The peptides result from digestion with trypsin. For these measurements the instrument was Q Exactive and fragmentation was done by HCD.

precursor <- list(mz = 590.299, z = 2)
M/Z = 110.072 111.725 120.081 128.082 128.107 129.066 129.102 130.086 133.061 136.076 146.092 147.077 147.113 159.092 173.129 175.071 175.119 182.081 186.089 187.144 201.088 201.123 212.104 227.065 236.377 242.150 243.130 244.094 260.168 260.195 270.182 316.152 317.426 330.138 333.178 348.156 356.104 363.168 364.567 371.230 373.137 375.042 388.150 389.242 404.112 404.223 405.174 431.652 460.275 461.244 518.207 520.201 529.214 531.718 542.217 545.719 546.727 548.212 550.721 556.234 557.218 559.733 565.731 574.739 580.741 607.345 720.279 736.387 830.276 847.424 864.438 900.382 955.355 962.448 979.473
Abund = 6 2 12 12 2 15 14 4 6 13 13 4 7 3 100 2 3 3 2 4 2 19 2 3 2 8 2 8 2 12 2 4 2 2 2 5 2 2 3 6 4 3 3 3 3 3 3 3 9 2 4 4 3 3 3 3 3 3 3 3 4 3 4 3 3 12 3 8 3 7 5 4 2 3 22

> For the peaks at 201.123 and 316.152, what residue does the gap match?
The gap comes to 115.029. The residue that fits is aspartate (D), residue mass 115.027.

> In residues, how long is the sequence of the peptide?
Its length is 10 residues.

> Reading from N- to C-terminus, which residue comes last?
Lysine, i.e. K.

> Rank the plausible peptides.
SLDQEFAELK
Confidence: 99%

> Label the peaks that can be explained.
y1 at 147.11 | y2 at 260.20 | y3 at 389.24 | y4 at 460.28 | y5 at 607.35 | y6 at 736.39 | y7 at 864.44 | y8 at 979.47 | b2 at 201.12 | b3 at 316.15 | y1-H2O at 129.10 | y1-NH3 at 130.09 | y3-H2O at 371.23 | y7-NH3 at 847.42 | y8-NH3 at 962.45 | b5-NH3 at 556.23 | a2 at 173.13 | internal AE at 201.09 | internal DQ at 244.09 | internal EFA at 348.16 | internal DQE at 373.14 | internal QEF at 405.17 | internal DQEF at 520.20 | imm F at 120.08

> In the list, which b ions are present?
b2 and b3.

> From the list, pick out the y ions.
y1, y2, y3, y4, y5, y6, y7 and y8.